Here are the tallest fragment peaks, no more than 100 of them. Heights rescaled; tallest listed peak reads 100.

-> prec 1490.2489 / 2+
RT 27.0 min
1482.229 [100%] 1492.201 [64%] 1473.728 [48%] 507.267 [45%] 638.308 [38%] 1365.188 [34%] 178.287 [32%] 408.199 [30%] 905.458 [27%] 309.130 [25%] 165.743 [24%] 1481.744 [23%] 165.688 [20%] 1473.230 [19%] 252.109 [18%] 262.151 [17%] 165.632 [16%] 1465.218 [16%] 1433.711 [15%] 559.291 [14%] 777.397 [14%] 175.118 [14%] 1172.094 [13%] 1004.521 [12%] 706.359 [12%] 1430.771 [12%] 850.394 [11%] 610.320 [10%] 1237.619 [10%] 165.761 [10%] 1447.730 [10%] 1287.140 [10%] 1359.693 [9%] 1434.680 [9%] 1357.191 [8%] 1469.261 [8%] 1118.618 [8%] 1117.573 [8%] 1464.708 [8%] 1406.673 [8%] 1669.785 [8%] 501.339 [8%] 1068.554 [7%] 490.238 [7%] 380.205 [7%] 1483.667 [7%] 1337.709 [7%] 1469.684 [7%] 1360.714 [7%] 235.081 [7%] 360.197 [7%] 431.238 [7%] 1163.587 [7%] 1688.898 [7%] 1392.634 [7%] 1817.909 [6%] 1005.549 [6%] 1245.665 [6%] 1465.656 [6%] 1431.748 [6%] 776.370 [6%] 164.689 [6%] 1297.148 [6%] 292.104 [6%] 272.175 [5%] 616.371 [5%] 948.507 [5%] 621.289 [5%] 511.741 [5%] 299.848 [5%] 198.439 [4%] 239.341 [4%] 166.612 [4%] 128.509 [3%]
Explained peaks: y1 = 175.12, b2-NH3 = 235.08, b2 = 252.11, b3-NH3 = 292.10, b3 = 309.13, y3 = 360.20, a4 = 380.21, b4 = 408.20, y4 = 431.24, b5-NH3 = 490.24, b5 = 507.27, y6 = 559.29, b6-NH3 = 621.29, b6 = 638.31, y7 = 706.36, y8 = 777.40, b8 = 850.39, y10 = 905.46, y11 = 1004.52, y13 = 1245.67, y14 = 1359.69, parent-NH3(2+) = 1481.74
Proposed peptide: NHGVVMPDANKENTLNQLVGAAFGAAGQR
ID confidence: 99%
Formula: C126H203N41O41S | Monoisotopic mass: 2978.4781 Da | Mass error: +1.7 ppm | Bonds covered: 16 of 28 | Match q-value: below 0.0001 | Measured neutral mass: 2978.483 Da | Residues whose order the peaks leave open: N1-H2, P7-D8, A9-L15, Q17-L18, G20-A21, G24-A25, G27-Q28

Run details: In terms of species, the sample is from Mus musculus. Enzyme used for proteolysis: trypsin. The mass spectrometer used was LTQ Orbitrap Elite, with HCD as the fragmentation method.